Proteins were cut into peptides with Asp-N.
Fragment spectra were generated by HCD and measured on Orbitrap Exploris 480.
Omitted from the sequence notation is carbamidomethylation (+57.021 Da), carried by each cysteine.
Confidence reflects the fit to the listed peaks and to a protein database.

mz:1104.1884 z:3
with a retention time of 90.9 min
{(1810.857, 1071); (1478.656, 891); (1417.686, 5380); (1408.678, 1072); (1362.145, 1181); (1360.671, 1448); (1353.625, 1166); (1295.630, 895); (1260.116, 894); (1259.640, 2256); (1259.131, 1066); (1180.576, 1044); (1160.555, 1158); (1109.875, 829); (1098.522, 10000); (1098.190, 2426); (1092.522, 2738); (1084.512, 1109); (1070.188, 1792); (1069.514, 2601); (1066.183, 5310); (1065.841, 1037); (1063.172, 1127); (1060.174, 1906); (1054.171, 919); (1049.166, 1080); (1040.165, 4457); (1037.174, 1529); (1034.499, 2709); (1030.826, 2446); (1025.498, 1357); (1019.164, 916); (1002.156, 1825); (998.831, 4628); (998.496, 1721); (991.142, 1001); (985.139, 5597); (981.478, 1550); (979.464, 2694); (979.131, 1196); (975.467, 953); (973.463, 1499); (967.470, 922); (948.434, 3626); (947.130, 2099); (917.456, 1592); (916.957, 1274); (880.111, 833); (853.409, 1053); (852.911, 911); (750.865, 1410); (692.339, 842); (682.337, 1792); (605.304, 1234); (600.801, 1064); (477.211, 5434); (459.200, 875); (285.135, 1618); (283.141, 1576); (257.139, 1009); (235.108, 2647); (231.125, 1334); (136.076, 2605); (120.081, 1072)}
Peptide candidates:
1) DSN(deam)SRRATTPLYHGFKEVEENWSKHFSS (confidence 0.70)
Identified fragments: 477.211 y4, 605.304 y5, 692.339 y6, 1478.656 y12, 1810.857 y15, 998.496 y25+++, 600.801 b11++, 682.337 b12++, 750.865 b13++, 852.911 b15++, 916.957 b16++, 981.478 b17++, 1353.625 b23++, 1417.686 b24++, 459.200 y4-H2O, 1069.514 b10-H2O, 1408.678 b24-H2O++, 1098.190 precursor-H2O+++, 1098.522 precursor-NH3+++, 120.081 imm. F, 136.076 imm. Y, 853.409 b15++ M+1, 917.456 b16++ M+1, 998.831 y25+++ M+1